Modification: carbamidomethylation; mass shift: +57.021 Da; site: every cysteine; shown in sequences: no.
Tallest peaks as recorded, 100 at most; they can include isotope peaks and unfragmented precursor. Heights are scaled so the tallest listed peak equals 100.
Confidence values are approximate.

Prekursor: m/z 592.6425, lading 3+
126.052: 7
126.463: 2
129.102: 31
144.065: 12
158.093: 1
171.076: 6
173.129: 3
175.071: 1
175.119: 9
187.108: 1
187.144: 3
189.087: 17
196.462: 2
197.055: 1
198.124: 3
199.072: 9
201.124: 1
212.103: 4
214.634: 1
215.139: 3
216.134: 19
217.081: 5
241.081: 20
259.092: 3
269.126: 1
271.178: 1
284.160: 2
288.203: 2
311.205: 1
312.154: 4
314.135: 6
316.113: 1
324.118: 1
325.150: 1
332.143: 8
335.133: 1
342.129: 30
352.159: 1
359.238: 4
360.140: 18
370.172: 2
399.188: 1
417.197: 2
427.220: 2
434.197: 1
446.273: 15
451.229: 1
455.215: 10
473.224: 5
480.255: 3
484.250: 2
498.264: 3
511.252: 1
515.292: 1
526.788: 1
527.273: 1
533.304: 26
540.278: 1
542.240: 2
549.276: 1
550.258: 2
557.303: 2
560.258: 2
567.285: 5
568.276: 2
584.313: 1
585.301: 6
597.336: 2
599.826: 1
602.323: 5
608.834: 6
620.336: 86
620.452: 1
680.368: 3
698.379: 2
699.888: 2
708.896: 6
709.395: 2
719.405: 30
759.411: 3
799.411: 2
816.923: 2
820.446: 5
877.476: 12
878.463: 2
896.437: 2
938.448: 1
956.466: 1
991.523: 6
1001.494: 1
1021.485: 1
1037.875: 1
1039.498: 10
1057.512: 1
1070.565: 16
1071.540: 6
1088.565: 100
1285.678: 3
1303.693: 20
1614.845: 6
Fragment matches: y11 at 1088.565; y6 at 620.336; b3-18 at 342.129; y7 at 719.405; y5 at 533.304; b2-18 at 241.081; y13 at 1303.693; int(SK) at 216.134; b3 at 360.140; int(DT-28) at 189.087; y11-18 at 1070.565; y4 at 446.273; b1 at 144.065; y9 at 877.476; b4-18 at 455.215; b10-18 at 1039.498; y1 at 175.119; int(DT-18) at 199.072; a3 at 332.143; y11-17 at 1071.540; y12^2 at 608.834; y14^2 at 708.896; y10 at 991.523; y16-18 at 1614.845; y8 at 820.446; int(DT) at 217.081; y6-18 at 602.323; b4 at 473.224; y3 at 359.238; int(PN) at 212.103; int(TL-28) at 187.144; y13-18 at 1285.678; y15^2 at 759.411; int(SK-18) at 198.124; b2 at 259.092; int(TL) at 215.139; int(LS-28) at 173.129; y2 at 288.203; int(DTLS) at 417.197; b5-18 at 542.240; y16^2 at 816.923; int(PNGT) at 370.172; b5 at 560.258; y14-18^2 at 699.888; y14^2 13C at 709.395; y2-17 at 271.178; b9 at 956.466; int(SS) at 175.071; y12-18^2 at 599.826; int(PNG) at 269.126; b9-18 at 938.448; int(LS) at 201.124; y4-18^2 at 214.634; b10 at 1057.512; int(VS) at 187.108; y5-18 at 515.292; y1-17 at 158.093
Proposed peptides:
- (ac)-TDTLSKPNGTVSSSAIR - 0.99
Modified residues: acetylation on the N-terminus
Calculated monoisotopic mass: 1774.9061 Da
Precursor error: -0.2 ppm
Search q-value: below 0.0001
From protein: Heme peroxidase (SMACR_08010, A0A8S8ZUB8)
Position in protein: 2-18
Protein's organism: Sordaria macrospora
Measured neutral mass: 1774.906 Da
Stretches of unproven order: none

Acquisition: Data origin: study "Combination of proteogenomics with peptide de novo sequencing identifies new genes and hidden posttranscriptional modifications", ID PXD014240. Species sampled: Sordaria macrospora. Conditions of this sample: strain: R19027 (wild type); genotype: wild type; genome: PRJNA391581; material: mycelium; time: 7 days; medium: BMM liquid medium; method: trypsin digestion, pH 8. For digestion, trypsin was used.